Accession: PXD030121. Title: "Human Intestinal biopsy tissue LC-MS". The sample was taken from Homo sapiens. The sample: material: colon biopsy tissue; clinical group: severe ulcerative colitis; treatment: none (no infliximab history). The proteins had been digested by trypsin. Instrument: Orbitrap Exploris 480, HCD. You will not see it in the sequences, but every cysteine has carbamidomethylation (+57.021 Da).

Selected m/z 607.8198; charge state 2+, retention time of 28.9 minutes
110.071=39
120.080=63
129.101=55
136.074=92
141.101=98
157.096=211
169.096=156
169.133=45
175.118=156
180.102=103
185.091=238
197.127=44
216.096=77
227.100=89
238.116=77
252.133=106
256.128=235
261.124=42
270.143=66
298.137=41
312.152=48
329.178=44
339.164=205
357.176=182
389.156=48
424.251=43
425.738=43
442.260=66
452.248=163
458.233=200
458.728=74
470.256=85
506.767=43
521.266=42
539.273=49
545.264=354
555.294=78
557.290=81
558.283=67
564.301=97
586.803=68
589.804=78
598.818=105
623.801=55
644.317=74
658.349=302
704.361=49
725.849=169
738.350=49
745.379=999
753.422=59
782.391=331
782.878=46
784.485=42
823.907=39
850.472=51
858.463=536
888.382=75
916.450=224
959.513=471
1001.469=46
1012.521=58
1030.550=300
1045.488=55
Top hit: SPATLSLSPGER, probability 99%
Modifications: none; Chemical formula: C51H87N15O19; Matched intensity: 67%; Bonds covered: 9 of 11; Specificity: one end was not made by the enzyme; Residues the ladder does not order: P9-E11
Fragment assignments:
- 175.118: y1 +R
- 458.233: y4 +PGE
- 545.264: y5 +S
- 658.349: y6 +L
- 745.379: y7 +S
- 858.463: y8 +L
- 959.513: y9 +T
- 1030.550: y10 +A
- 564.301: y11^2 +P
- 185.091: b2 +SP
- 256.128: b3 +A
- 357.176: b4 +T
- 470.256: b5 +L
- 557.290: b6 +S
- 506.767: y10-18^2
- 555.294: y11-18^2
- 238.116: b3-18
- 339.164: b4-18
- 452.248: b5-18
- 157.096: a2
- 329.178: a4
- 598.818: parent-18^2
- 141.101: int(PA-28)
- 169.096: int(PA)
- 252.133: int(PAT-18)
- 270.143: int(PAT)